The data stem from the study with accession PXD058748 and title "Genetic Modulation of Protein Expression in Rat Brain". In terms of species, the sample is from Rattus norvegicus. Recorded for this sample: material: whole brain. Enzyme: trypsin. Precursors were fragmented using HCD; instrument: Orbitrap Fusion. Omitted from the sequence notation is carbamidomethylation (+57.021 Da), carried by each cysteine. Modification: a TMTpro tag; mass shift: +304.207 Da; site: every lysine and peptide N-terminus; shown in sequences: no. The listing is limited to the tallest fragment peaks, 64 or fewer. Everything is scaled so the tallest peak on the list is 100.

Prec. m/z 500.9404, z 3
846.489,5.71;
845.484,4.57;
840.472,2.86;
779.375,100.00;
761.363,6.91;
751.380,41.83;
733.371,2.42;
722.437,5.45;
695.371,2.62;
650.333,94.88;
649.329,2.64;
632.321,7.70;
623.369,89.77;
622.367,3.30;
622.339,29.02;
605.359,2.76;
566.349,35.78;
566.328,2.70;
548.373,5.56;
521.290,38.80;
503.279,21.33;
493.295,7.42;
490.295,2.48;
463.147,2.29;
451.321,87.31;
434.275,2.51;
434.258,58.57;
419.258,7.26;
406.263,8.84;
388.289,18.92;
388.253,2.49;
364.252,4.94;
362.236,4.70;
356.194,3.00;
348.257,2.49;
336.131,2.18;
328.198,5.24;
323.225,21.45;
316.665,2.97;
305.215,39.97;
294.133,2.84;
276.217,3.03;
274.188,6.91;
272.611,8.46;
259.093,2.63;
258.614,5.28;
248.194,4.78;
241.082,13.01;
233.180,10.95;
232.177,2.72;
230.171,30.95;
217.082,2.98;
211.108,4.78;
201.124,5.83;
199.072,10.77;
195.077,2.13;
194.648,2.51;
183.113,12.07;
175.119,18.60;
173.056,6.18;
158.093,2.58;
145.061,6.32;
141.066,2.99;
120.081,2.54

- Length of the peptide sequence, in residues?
  Length: 8 residues.

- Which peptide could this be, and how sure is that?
  ESEEVGDK
Confidence: confident

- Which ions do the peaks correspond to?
  779.375 → b4
650.333 → b3
623.369 → y3
451.321 → y1
434.258 → b1
751.380 → a4
305.215 → tag ion
521.290 → b2
566.349 → y2
622.339 → a3
503.279 → b2-18
241.082 → int EE-18
199.072 → int SE-18
406.263 → a1
632.321 → b3-18
493.295 → a2
761.363 → b4-18
145.061 → int GD-28
173.056 → int GD
722.437 → y4
217.082 → int SE
605.359 → y3-18
259.093 → int EE

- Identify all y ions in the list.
  y1, y2, y3 and y4.